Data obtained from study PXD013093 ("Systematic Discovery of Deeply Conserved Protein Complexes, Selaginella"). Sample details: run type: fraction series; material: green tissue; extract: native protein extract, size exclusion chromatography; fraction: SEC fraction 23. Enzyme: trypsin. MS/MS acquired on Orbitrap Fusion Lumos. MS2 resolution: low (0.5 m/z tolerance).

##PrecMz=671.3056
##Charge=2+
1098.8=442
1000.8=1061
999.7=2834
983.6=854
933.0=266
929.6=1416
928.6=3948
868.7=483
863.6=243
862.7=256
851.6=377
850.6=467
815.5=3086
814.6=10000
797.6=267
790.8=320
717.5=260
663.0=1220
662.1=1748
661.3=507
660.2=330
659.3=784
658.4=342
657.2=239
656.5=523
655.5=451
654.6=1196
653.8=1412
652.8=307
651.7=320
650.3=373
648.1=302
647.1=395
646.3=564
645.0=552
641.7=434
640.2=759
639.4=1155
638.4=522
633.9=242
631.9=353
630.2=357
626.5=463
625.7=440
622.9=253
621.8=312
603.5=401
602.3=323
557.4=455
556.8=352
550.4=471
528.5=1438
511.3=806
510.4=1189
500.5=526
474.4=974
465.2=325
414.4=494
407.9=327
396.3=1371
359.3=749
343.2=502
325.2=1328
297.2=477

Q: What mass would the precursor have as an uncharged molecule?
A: That works out to 1340.597 Da: (m/z − 1.00728) × 2.

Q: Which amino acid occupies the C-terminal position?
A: Residue: arginine (R).

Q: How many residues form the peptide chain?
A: Number of residues: 12.

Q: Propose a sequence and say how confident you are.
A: ENVANPNEDPSR
Probability: 99%
Other candidates: none

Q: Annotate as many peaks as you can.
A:
b3-H2O 325.2
b4-H2O 396.3
y7++ 407.9
b4 414.4
y4 474.4
b5-H2O 510.4
b5 528.5
y5 603.5
y6 717.5
y7-NH3 797.6
y7 814.6
y7 13C 815.5
b8-H2O 850.6
b8 868.7
y8 928.6
y8 13C 929.6
b9 983.6
y9 999.7
y9 13C 1000.8
y10 1098.8

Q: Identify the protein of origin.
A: Ubiquitin carboxyl-terminal hydrolase (SELMODRAFT_86216, D8R6K7), residues 418 to 429.

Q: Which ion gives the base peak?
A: Identity of m/z 814.6: y7 - the last 7 residues (PNEDPSR), charge 1+.

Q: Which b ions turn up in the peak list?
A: b4, b5, b8 and b9.